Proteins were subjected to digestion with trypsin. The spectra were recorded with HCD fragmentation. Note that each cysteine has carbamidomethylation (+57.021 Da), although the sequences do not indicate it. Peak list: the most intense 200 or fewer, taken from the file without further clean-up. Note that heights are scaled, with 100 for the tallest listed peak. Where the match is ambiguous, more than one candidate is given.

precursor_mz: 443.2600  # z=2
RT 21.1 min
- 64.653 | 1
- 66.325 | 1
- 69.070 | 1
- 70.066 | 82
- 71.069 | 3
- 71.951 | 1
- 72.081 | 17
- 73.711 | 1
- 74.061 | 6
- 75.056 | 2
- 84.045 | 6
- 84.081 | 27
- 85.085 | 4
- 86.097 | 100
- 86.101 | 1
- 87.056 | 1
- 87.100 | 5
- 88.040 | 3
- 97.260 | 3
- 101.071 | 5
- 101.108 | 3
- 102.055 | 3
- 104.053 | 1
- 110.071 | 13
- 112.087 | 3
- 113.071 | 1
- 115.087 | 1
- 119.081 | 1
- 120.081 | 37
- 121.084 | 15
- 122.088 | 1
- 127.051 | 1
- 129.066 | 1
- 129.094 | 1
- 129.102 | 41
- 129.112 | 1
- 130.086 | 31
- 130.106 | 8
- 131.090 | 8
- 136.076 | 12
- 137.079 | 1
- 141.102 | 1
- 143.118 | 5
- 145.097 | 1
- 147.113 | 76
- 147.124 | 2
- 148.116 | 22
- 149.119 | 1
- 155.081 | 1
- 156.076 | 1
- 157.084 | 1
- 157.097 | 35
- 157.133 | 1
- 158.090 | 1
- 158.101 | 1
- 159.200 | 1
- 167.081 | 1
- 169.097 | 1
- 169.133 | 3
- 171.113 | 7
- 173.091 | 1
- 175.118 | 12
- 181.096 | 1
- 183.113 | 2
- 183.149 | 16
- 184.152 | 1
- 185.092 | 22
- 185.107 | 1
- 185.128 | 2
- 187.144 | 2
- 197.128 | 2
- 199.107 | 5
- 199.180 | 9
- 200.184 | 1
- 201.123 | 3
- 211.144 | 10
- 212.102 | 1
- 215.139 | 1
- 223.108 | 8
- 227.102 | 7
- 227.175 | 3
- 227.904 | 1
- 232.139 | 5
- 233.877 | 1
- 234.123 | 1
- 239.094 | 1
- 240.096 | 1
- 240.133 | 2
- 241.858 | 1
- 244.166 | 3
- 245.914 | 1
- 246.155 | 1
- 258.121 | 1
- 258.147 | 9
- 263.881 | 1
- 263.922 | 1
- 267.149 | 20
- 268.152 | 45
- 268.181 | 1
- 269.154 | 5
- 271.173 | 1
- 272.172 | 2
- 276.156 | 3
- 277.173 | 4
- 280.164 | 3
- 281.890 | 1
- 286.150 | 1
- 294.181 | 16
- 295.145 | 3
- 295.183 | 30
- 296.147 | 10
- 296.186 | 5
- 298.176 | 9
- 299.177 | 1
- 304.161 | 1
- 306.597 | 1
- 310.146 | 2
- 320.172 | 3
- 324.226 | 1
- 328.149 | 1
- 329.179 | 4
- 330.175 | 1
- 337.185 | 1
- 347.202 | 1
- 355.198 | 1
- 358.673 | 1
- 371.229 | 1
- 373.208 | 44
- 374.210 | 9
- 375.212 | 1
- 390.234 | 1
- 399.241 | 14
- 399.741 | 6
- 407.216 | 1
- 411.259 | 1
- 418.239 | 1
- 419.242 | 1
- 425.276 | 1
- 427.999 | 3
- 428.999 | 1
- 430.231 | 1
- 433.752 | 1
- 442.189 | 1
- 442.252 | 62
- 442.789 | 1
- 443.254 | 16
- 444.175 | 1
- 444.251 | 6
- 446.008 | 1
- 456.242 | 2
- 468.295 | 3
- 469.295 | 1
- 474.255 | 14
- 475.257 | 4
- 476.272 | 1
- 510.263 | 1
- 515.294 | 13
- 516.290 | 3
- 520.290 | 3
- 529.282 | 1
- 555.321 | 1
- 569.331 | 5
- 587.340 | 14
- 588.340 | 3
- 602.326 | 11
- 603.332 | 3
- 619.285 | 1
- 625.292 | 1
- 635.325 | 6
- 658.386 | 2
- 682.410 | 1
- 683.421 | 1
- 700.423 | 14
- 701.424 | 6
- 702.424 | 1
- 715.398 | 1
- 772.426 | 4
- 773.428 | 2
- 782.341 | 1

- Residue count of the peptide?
  Residue count: 9.

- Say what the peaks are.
  175.12,y1+ +R
246.16,y2+ +A
347.20,y3+ +T
418.24,y4+ +A
515.29,y5+ +P
258.15,y5++
602.33,y6+ +S
715.40,y7+ +I
772.43,y8+ +G
171.11,b2+ +LG
371.23,b4+ +IS
158.09,y1-NH3+
330.18,y3-NH3+
143.12,a2+
280.16,int(ISP-H2O)
298.18,int(ISP)
355.20,int(GISP)
70.07,immonium P
74.06,immonium T
86.10,immonium L/I
112.09,immonium R-NH3
129.11,immonium R
71.07,immonium P isotope
87.10,immonium L/I isotope
299.18,int(ISP) isotope
603.33,y6+ isotope
773.43,y8+ isotope

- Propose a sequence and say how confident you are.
  LGISPATAR
Probability: 0.99